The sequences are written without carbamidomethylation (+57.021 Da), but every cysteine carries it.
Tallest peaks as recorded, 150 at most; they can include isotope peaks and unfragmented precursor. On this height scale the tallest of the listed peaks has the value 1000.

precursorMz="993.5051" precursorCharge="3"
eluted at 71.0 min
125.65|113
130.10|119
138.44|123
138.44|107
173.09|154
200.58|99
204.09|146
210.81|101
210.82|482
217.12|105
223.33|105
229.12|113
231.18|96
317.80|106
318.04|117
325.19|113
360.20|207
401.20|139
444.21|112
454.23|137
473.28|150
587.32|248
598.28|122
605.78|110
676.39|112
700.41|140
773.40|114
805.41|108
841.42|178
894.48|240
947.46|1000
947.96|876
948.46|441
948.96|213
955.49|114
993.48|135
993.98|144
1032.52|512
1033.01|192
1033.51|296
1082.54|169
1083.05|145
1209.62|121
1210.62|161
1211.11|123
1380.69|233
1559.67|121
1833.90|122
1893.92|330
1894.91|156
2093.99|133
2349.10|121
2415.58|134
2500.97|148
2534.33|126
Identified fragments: y4 = 360.20 | y5 +I = 473.28 | y6 +N = 587.32 | y7 +L = 700.41 | y9 +GH = 894.48 | y12 +SEV = 1209.62 | y14 +GN = 1380.69 | y17^2+ +GLM = 841.42 | y19 +PD = 1893.92 | y19^2+ = 947.46 | y21^2+ +GL = 1032.52 | y25^2+ = 1210.62 | b2 +AT = 173.09 | b4 +LD = 401.20 | b5-H2O = 454.23 | b7-H2O = 598.28 | int. LD = 229.12 | y19^2+ isotope = 947.96 | y19^2+ 2nd isotope = 948.46 | y19^2+ 3rd isotope = 948.96 | y21^2+ isotope = 1033.01 | y21^2+ 2nd isotope = 1033.51
Interpretation: ATLDASGLSVGLPDGLMGNSEVGHLNIGAGR
Conf.: very likely
Mods: none
Molecular formula: C125H208N38O44S
Explained intensity: 59%
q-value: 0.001
From protein: 2,3-bisphosphoglycerate-independent phosphoglycerate mutase (LOC116302246, A0A6P8IKM3)
Protein positions: 47-77
Precursor neutral mass: 2977.493 Da
Order taken from the database: A1-T2, L3-D4, A5-S6, G7-V10, G11-L12, P13-D14, G15-M17, G18-N19, S20-V22, G23-H24, G28-R31

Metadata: Sample species: Actinia fragacea. Recorded for this sample: extract: SDT buffer protein extract, trypsin digest. Cleaved with trypsin. MS instrument: Q Exactive HF.